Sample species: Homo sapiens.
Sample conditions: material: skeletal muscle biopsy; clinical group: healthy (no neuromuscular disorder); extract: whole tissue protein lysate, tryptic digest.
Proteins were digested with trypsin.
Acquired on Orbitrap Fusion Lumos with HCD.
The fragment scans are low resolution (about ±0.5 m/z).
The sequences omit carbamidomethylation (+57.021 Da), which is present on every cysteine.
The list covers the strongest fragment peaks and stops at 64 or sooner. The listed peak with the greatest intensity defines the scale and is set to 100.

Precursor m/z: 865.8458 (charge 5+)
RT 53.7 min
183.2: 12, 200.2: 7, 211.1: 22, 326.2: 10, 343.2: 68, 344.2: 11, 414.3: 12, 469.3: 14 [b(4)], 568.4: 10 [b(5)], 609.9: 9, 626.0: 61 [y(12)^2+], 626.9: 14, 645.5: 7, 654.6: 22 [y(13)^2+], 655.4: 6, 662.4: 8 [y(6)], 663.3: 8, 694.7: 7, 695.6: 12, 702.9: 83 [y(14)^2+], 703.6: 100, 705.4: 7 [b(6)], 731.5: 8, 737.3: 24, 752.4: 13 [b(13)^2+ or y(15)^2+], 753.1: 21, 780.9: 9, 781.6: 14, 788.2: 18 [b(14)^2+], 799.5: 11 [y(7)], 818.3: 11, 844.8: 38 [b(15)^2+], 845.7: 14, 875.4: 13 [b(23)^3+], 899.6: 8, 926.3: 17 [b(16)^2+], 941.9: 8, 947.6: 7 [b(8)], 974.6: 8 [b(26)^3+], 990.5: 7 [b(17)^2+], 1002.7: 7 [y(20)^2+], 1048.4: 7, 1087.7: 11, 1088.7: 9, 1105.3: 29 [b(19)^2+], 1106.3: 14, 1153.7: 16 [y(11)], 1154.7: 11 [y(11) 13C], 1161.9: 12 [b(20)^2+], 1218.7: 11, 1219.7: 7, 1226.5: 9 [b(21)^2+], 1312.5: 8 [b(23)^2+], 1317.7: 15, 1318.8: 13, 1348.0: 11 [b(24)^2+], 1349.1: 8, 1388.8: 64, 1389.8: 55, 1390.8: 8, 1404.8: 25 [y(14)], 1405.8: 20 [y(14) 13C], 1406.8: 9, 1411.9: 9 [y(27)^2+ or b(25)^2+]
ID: RLQAVHLEGEKEIAIYQDDLEGDAQVPGPPTGVHASEISR
Match probability: 99%
PTMs: none | Elemental formula: C187H298N54O64 | Calculated mass: 4324.1724 Da | Matched intensity: 43% | Source protein: Myomesin-2 (MYOM2, P54296) | Position in protein: 485-524 | Residues whose order the peaks leave open: R1-A4, L7-E8, G9-A14, G22-D23, Q25-V26, P30-V33, A35-R40